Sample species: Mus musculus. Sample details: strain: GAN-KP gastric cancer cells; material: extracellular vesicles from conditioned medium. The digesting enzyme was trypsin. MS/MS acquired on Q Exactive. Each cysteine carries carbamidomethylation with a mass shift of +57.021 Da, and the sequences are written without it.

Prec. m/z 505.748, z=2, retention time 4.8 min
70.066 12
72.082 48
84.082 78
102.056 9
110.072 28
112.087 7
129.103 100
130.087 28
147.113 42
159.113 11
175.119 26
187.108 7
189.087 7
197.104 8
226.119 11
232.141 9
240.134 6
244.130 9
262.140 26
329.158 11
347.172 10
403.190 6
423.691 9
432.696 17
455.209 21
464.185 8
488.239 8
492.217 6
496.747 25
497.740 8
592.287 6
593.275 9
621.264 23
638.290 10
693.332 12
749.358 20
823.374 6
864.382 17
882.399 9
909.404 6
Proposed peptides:
* GRDYEKDK, probability 99%
Calculated monoisotopic mass: 1009.4829 Da; Matched intensity: 61%; Backbone bonds with an ion: 5 of 7; Residues the ladder does not order: G1-D3
Peak labels:
y1 +K: 147.113
y2 +D: 262.140
b3 +GRD: 329.158
b4 +Y: 492.217
b5 +E: 621.264
b6 +K: 749.358
b7 +D: 864.382
b7++: 432.696
y1-H2O: 129.103
y1-NH3: 130.087
y2-H2O: 244.130
b2-NH3: 197.104
b7-H2O++: 423.691
prec-H2O++: 496.747
imm. K-NH3: 84.082
imm. E: 102.056
imm. R-NH3: 112.087